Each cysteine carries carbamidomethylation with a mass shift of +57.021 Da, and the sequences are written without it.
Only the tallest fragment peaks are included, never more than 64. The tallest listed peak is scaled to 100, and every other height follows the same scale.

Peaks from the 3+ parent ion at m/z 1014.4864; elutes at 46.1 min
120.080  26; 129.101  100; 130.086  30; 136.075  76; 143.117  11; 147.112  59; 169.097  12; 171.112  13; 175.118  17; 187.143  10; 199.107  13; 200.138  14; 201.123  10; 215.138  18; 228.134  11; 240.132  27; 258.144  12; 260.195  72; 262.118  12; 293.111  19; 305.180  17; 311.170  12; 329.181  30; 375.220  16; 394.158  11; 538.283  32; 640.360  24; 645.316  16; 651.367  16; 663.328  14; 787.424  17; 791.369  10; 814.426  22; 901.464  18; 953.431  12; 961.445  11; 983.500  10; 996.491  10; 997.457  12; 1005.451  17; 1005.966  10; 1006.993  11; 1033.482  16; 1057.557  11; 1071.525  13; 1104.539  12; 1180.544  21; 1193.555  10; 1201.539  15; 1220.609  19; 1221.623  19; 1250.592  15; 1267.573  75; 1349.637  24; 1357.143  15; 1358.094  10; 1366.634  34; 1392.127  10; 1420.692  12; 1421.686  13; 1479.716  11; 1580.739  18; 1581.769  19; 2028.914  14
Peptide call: KEAPTIFNIGSTSDCAEYDKYIYDLK - high, 99%
Mods: only the fixed ones
Formula: C136H205N31O46S
Calculated mass: 3040.4376 Da
Precursor error: -0.1 ppm
Neutral mass: 3040.437 Da
Order not fixed by the main ion series: K1-E2, P4-I6, I9-D14, D19-K20
What each peak is:
120.080: imm F
129.101: y1-18
130.086: y1-17
136.075: imm Y
143.117: int IG-28
147.112: y1
169.097: int AP
171.112: int IG
187.143: int TI-28
199.107: int PT
200.138: int NI-28
215.138: int TI
228.134: int NI
240.132: b2-18
258.144: b2
260.195: y2
262.118: int FN
293.111: int EY
311.170: b3-18
329.181: b3
375.220: y3
538.283: y4
640.360: b6
651.367: y5
787.424: b7
814.426: y6
901.464: b8
1005.451: y17-18^2
1057.557: y8
1201.539: y20^2
1220.609: y9
1349.637: y10
1357.143: y23^2
1420.692: y11
1421.686: y11 13C
1580.739: y12
Looks chimeric with: GVYETLVSFDENQELTGK, 2+, precursor 1015.00. Ions: y3 305.180, b6 663.328, b9 996.491, y10 1180.544, y11 1267.573, y12 1366.634, y13 1479.716

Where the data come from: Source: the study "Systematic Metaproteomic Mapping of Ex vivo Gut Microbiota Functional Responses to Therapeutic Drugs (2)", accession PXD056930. Recorded for this sample: organism: human gut metagenome; material: feces (ex vivo cultured gut microbiota). For digestion, trypsin was used. Instrument and fragmentation method: Orbitrap Exploris 480, HCD.